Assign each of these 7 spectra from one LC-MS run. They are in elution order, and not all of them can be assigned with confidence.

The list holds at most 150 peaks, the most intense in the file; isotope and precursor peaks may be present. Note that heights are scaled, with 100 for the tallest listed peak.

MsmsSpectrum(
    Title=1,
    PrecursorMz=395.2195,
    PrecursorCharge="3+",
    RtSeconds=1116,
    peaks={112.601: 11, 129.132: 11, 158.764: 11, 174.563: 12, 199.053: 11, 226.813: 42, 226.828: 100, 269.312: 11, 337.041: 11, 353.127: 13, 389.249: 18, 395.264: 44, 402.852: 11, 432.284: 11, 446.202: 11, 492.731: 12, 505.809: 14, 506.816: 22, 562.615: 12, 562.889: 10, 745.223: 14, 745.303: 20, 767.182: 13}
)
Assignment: unassigned

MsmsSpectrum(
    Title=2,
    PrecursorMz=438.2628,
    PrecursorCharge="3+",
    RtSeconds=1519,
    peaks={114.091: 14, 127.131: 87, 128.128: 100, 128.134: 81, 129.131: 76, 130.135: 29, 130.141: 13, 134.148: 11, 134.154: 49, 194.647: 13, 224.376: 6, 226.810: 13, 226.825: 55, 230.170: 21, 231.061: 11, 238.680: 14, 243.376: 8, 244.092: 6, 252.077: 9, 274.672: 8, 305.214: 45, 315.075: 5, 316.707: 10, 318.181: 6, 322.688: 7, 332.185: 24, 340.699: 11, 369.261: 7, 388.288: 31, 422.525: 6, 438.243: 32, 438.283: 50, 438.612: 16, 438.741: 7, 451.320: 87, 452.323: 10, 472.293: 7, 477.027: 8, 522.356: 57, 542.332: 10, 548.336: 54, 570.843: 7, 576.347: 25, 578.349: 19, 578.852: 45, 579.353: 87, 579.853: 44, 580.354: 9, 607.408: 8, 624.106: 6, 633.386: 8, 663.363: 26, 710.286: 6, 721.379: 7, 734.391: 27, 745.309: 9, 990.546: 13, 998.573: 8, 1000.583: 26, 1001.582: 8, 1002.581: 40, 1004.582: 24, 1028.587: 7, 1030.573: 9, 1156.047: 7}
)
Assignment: unassigned

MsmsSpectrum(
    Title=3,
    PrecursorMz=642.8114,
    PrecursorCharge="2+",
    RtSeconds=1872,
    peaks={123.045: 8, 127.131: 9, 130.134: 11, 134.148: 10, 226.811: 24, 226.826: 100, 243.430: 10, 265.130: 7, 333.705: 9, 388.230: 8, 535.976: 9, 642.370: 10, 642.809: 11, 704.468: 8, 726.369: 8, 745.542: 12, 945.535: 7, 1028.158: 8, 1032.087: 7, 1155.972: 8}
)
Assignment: no reliable match

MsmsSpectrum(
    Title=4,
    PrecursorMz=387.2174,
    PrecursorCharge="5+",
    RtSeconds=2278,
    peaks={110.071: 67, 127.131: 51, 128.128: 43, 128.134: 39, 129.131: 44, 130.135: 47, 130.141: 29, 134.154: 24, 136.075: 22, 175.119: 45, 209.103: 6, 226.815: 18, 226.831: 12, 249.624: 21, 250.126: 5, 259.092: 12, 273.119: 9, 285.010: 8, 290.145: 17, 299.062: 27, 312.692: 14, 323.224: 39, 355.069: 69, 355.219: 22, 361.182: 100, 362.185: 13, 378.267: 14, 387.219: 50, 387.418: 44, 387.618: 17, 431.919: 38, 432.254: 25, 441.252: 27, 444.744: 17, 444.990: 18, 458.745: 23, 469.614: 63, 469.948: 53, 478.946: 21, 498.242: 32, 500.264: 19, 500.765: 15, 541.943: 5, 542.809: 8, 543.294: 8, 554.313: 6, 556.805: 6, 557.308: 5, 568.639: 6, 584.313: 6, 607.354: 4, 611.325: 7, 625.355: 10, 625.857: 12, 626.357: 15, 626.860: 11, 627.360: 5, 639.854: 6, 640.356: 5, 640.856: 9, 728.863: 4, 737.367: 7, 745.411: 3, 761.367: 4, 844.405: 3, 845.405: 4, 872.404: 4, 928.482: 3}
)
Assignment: no peptide assigned

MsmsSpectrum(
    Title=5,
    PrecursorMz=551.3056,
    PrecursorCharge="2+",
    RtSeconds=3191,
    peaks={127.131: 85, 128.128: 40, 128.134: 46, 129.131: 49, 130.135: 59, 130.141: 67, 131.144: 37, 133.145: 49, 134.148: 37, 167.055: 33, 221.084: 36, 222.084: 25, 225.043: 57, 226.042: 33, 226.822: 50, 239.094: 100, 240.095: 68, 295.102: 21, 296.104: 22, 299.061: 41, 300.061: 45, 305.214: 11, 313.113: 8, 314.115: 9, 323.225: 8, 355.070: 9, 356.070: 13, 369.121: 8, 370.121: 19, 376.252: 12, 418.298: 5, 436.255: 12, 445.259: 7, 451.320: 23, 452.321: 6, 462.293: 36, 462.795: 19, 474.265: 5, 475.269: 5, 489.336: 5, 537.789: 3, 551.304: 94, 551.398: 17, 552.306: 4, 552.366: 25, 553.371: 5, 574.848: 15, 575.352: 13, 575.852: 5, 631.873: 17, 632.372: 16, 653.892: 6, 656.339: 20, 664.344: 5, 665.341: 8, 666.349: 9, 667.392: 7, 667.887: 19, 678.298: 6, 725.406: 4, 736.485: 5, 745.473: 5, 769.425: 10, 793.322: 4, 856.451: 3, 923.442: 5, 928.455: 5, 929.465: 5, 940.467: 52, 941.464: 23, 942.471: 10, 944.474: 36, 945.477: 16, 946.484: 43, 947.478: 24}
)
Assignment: [TMTpro]-MGYLSAR
Confidence in the match: 30%
Fragment assignments:
- 551.304: parent^2
- 127.131: reporter ion
- 130.141: reporter ion
- 130.135: reporter ion
- 133.145: reporter ion
- 129.131: reporter ion
- 128.134: reporter ion
- 128.128: reporter ion
- 134.148: reporter ion
- 131.144: reporter ion
- 656.339: b3
- 436.255: b1
- 305.214: cleaved tag
- 769.425: b4
- 666.349: y6
- 475.269: b2-H2O
- 856.451: b5

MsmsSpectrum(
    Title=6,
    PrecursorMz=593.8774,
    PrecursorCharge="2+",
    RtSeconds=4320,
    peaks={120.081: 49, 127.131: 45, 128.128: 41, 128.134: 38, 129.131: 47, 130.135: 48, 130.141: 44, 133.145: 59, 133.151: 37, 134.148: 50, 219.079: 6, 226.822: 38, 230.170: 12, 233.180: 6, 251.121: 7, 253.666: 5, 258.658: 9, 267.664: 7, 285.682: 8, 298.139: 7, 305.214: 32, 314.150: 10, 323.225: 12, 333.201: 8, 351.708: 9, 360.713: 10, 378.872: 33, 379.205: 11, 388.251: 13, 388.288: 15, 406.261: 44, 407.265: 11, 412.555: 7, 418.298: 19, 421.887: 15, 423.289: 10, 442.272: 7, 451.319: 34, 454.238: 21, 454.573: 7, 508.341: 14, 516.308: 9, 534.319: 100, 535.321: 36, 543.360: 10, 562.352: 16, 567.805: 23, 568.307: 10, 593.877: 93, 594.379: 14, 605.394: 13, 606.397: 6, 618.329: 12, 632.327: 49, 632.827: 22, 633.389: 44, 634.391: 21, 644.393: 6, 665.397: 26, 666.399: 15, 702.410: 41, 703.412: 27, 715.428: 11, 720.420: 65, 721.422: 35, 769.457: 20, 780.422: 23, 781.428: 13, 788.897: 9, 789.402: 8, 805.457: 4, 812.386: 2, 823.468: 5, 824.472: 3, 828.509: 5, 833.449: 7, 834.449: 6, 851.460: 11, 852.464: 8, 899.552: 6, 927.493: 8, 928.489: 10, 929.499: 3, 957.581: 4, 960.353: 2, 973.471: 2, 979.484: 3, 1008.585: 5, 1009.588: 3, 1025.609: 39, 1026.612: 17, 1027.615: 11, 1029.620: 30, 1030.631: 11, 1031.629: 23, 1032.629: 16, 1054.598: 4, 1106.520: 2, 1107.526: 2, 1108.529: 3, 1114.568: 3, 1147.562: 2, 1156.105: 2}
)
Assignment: [TMTpro]-LPEALAIR
Confidence in the match: 60%
Fragment assignments:
- 593.877: parent^2
- 133.145: reporter ion
- 134.148: reporter ion
- 130.135: reporter ion
- 129.131: reporter ion
- 127.131: reporter ion
- 130.141: reporter ion
- 128.128: reporter ion
- 128.134: reporter ion
- 133.151: reporter ion
- 305.214: cleaved tag
- 769.457: y7
- 418.298: b1
- 594.379: parent^2 M+1
- 715.428: b4
- 543.360: y5
- 644.393: b3
- 899.552: b6
- 828.509: b5

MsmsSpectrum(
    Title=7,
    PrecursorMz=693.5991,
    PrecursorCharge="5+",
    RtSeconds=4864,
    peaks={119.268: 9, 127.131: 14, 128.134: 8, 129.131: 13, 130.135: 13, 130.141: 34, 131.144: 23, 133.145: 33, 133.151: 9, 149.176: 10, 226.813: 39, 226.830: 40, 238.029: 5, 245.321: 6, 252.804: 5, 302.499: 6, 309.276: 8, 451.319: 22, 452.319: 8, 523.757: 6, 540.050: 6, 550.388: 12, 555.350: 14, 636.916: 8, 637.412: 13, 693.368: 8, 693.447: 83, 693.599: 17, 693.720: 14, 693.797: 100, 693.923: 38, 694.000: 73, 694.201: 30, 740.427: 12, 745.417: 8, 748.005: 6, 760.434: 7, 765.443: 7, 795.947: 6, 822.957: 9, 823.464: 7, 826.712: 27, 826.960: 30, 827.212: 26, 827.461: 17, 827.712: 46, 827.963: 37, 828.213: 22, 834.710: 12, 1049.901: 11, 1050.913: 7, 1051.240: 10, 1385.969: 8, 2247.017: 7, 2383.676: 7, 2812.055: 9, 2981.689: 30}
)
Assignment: unknown

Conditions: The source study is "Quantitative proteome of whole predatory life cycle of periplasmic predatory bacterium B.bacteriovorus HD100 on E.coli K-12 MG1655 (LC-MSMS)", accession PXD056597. This one is from Bdellovibrio bacteriovorus HD100. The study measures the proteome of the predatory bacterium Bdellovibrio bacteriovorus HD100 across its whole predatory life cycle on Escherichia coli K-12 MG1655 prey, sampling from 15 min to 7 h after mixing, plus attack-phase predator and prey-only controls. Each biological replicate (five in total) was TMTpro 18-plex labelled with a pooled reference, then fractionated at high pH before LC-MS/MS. Protease for the digest: trypsin. These spectra were measured on Orbitrap Fusion Lumos.